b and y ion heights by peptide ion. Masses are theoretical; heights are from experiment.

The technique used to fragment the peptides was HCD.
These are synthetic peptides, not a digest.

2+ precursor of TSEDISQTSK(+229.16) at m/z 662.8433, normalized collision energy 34
189.087	17	b2
376.276	15	y1
433.157	45	b4
463.308	43	y2
546.241	9	b5
564.355	54	y3
692.414	28	y4
779.446	100	y5
892.530	12	y6
1007.557	10	y7

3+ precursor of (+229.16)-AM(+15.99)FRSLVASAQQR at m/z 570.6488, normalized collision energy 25
175.119	100	y1
376.210	67	b4^2
476.268	33	b6^2
604.837	33	b9^2
640.355	67	b10^2
660.342	67	y6
704.384	33	b11^2
759.411	33	y7
768.414	33	b12^2

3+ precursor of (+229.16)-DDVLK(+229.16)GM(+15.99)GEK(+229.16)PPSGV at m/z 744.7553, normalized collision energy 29
345.197	43	b1
359.193	6	y4
456.245	100	y5
460.224	50	b2
515.321	34	b5^2
543.832	11	b6^2
559.292	7	b3
617.349	14	b7^2
645.860	6	b8^2
672.377	20	b4
710.381	23	b9^2
780.945	11	y11^2
813.503	25	y6
837.487	5	y12^2
887.021	16	y13^2
889.010	29	b10^2
944.534	20	y14^2
999.567	14	y8
1029.579	10	b13^2
1203.624	6	y10

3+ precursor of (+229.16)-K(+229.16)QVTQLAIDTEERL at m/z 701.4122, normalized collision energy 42
132.102	14	y1
288.203	27	y2
294.218	35	b1^2
358.247	56	b2^2
407.781	30	b3^2
417.246	33	y3
458.305	40	b4^2
522.334	100	b5^2
578.876	46	b6^2
587.428	36	b1
614.395	36	b7^2
647.336	43	y5
715.487	9	b2
728.450	17	b9^2
762.363	17	y6
915.603	6	b4
946.484	25	y8
1059.568	6	y9

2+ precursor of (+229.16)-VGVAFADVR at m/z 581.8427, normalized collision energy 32
175.119	9	y1
274.187	100	y2
329.239	7	b1
386.260	4	b2
485.328	7	b3
556.366	9	b4
678.357	2	y6
703.434	6	b5
774.471	4	b6
834.447	7	y8
889.498	66	b7
988.567	2	b8

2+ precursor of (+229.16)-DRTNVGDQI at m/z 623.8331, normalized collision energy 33
260.160	2	y2
345.197	3	b1
358.698	3	b4^2
408.232	1	b5^2
436.743	2	b6^2
494.256	100	b7^2
558.286	20	b8^2
716.389	1	b4
815.457	2	b5
902.469	2	y8
987.506	3	b7

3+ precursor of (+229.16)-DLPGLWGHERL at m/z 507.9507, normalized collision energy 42
277.656	12	y4^2
288.203	12	y2
306.167	4	y5^2
345.197	68	b1
417.246	14	y3
458.281	84	b2
554.305	12	y4
555.334	17	b3
611.326	56	y5
612.355	100	b4
725.440	13	b5
797.405	22	y6
910.489	2	y7
911.519	1	b6
967.511	3	y8
968.540	2	b7

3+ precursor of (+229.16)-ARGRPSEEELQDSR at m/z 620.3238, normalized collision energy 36
175.119	6	y1
262.151	93	y2
335.719	4	b4^2
457.308	1	b2
492.283	4	b7^2
556.804	4	b8^2
618.321	3	y5
621.325	6	b9^2
677.867	4	b10^2
701.831	1	y12^2
741.897	6	b11^2
747.363	3	y6
799.410	100	b12^2
842.926	5	b13^2
876.406	3	y7
1189.533	4	y10